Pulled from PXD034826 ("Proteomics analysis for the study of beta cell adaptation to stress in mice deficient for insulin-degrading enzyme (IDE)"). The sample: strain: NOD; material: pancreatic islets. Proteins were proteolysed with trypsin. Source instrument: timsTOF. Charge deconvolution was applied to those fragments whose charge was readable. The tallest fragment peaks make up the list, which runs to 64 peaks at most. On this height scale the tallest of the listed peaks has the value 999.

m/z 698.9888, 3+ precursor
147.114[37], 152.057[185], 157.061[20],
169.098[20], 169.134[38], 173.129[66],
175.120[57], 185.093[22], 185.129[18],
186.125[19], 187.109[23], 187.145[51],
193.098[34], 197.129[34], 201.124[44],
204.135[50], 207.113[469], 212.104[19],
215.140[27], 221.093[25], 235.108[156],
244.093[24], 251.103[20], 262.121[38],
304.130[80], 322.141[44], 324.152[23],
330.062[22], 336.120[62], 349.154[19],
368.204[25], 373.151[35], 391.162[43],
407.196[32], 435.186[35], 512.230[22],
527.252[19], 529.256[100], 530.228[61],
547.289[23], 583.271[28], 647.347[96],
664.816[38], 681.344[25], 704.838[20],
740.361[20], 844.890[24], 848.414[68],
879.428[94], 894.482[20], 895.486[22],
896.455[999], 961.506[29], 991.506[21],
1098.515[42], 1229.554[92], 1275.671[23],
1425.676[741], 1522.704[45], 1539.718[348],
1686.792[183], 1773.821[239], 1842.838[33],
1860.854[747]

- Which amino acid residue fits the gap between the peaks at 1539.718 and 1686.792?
  Gap of 147.074 observed, consistent with residue mass 147.068 for phenylalanine (F).

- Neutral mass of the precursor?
  2093.945 Da, found by subtracting 1.00728 from the m/z and multiplying the difference by 3.

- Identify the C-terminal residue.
  R = arginine.

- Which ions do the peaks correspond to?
  175.12 y_1
529.26 y_4
896.46 y_7
1098.52 y_9
1229.55 y_10
664.82 y_11++
1425.68 y_12
1539.72 y_13
1686.79 y_14
1773.82 y_15
1860.85 y_16
235.11 b_2
322.14 b_3
512.23 y_4-NH3
879.43 y_7-NH3
1522.70 y_13-NH3
1842.84 y_16-H2O
304.13 b_3-H2O
391.16 b_4-H2O
207.11 a_2
169.13 internal PV-CO
197.13 internal PV
212.10 internal NP
251.10 internal YS
262.12 internal FN
349.15 internal SFN
368.20 internal PNR
530.23 internal PVMSD

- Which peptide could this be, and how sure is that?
  AYSSFNPVMSDPNRPPC[Carbamidomethyl]R
How sure: firm, 99%

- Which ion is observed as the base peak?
  Ion y_7 is the peak at m/z 896.455: the last 7 residues (PNRPPCR), charge 1+.

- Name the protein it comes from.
  Carboxypeptidase E (Cpe, Q00493), residues 284 to 301.

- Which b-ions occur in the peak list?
  b2 and b3.